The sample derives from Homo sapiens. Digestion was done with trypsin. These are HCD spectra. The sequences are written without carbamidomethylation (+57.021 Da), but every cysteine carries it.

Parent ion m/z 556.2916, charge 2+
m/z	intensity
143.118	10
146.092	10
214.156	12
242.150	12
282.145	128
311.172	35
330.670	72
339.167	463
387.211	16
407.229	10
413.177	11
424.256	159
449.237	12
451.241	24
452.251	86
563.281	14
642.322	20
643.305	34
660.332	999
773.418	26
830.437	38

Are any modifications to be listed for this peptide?
Yes: cyclisation to pyroglutamate on the N-terminus.

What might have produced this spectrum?
#1 [Gln->pyro-Glu]-QVAGLPNNSTK (99%)

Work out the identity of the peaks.
- 449.237: y4
- 563.281: y5
- 660.332: y6
- 330.670: y6(2+)
- 773.418: y7
- 387.211: y7(2+)
- 830.437: y8
- 451.241: y9(2+)
- 282.145: b3
- 339.167: b4
- 452.251: b5
- 642.322: y6-H2O
- 643.305: y6-NH3
- 311.172: a4
- 424.256: a5
- 242.150: int. AGL
- 413.177: int. PNNS

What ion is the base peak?
The m/z 660.332 peak is y6, meaning the last 6 residues (PNNSTK), charge 1+.